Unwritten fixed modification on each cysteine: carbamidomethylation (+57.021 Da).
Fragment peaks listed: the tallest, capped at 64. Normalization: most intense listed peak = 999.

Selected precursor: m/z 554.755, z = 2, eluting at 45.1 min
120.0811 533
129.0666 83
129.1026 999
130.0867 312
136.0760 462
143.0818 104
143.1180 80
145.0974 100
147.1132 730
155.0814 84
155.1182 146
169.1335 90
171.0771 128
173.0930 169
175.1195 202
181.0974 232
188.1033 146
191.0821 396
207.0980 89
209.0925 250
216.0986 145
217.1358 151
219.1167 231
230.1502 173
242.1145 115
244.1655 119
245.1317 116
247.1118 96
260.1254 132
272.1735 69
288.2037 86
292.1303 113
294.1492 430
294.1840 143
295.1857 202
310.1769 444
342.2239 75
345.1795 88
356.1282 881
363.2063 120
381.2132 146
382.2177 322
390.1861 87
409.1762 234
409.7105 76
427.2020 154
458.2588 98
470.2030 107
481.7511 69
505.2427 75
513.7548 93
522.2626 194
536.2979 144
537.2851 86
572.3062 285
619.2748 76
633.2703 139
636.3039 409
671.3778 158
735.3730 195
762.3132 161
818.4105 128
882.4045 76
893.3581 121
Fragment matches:
147.1132,y1
294.1492,y2
409.1762,y3
522.2626,y4
636.3039,y5
735.3730,y6
882.4045,y7
129.1026,y1-H2O
130.0867,y1-NH3
230.1502,y2-CH4SO
345.1795,y3-CH4SO
458.2588,y4-CH4SO
572.3062,y5-CH4SO
619.2748,y5-NH3
671.3778,y6-CH4SO
818.4105,y7-CH4SO
209.0925,b2-H2O
356.1282,b3-H2O
Putative peptide: EPM[+15.9949]VNLDM[+15.9949]K, probability 0.99
Molecular formula: C45H77N11O17S2
Calculated monoisotopic mass: 1107.4940 Da
Cleavages seen: 7 of 8
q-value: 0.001
Neutral mass: 1107.495 Da

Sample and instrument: The material is from Bombyx mori. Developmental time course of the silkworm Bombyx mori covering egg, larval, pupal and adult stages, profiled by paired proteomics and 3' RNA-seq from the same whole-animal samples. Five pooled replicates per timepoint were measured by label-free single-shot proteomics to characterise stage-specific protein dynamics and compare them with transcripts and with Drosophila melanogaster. Recorded for this sample: material: whole animal; time: pupa, day 3 post-pupation; stage: pupa. For digestion, trypsin was used. Instrument = Orbitrap Exploris 480; fragmentation = HCD.